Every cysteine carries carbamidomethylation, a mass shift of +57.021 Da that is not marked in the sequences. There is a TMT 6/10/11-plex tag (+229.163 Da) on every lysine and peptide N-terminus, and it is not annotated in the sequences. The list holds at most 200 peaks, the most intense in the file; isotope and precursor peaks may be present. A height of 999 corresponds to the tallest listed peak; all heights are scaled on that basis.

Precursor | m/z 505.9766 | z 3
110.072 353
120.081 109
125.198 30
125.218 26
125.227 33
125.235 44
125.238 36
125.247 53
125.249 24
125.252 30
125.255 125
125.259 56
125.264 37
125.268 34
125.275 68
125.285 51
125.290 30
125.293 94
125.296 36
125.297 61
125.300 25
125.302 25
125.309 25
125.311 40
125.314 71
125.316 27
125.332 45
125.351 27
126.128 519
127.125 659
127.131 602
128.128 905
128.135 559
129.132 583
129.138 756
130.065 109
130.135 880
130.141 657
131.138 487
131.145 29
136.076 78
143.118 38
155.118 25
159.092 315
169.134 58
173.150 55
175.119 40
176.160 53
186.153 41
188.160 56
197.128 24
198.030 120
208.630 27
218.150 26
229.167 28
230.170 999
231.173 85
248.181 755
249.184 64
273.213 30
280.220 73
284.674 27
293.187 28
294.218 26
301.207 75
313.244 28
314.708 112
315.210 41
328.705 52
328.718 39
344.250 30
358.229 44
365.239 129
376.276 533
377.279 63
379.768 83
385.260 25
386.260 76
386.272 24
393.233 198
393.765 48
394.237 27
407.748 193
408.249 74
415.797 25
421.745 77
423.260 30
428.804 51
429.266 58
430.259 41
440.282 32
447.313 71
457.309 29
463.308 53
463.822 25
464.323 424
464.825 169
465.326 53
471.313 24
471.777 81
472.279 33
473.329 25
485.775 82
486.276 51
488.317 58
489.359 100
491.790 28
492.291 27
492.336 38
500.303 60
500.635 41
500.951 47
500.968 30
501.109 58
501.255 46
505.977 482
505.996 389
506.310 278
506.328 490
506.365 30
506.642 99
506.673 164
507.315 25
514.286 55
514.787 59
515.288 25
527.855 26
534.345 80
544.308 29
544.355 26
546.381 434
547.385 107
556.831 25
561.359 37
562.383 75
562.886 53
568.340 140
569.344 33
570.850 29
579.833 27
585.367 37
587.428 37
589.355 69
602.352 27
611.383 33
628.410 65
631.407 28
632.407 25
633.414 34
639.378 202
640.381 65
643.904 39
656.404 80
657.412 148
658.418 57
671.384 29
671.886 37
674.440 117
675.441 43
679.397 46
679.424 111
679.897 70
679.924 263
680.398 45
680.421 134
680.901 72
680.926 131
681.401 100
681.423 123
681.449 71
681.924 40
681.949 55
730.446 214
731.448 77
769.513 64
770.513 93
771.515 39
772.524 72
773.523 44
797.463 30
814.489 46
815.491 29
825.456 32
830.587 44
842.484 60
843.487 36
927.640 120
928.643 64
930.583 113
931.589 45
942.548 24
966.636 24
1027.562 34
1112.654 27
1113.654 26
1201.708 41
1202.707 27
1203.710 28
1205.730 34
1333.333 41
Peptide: RAQAWQGLK
Match probability: 0.99
Chemical formula: C63[13C]8H116N18[15N]2O16
Monoisotopic mass: 1514.9087 Da
Intensity explained: 54%
Bond coverage: 8 of 8
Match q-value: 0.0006
Source protein: Peptidyl-prolyl cis-trans isomerase D (PPID, A0A8C5AMU5)
Residues: 315-323
Organism: Gadus morhua
Measured neutral mass: 1514.908 Da
Peaks accounted for: y1 at 376.28; y2 at 489.36; y3 at 546.38; y4 at 674.44; b1 at 386.27; b2 at 457.31; b3 at 585.37; b3²⁺ at 293.19; b4 at 656.40; b4²⁺ at 328.71; b5 at 842.48; b5²⁺ at 421.75; b6²⁺ at 485.78; b7 at 1027.56; b7²⁺ at 514.29; y4-NH3 at 657.41; b2-NH3 at 440.28; b3-NH3 at 568.34; b3-NH3²⁺ at 284.67; b4-NH3 at 639.38; b5-NH3 at 825.46; a4 at 628.41; a5 at 814.49; prec-NH3³⁺ at 500.30; prec³⁺ at 505.98; immonium W at 159.09; cleaved tag at 230.17; tag reporter at 126.13; tag reporter at 127.13; tag reporter at 127.13; tag reporter at 128.13; tag reporter at 128.14; tag reporter at 129.13; tag reporter at 129.14; tag reporter at 130.14; tag reporter at 130.14; tag reporter at 131.14; tag reporter at 131.15; cleaved tag+i at 231.17; y1+i at 377.28; b6²⁺+i at 486.28; prec-NH3³⁺+i at 500.64; prec-NH3³⁺+2i at 500.97; prec³⁺+i at 506.31; prec³⁺+2i at 506.64; b7²⁺+i at 514.79; b7²⁺+2i at 515.29; y3+i at 547.39; b3-NH3+i at 569.34; b4-NH3+i at 640.38; y4-NH3+i at 658.42; y4+i at 675.44; a5+i at 815.49; b5+i at 843.49

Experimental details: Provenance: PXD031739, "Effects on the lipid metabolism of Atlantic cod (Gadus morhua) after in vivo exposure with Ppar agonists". The sample derives from Gadus morhua. Recorded for this sample: material: liver. The digesting enzyme was trypsin. Note that the data were acquired on Q Exactive with HCD fragmentation.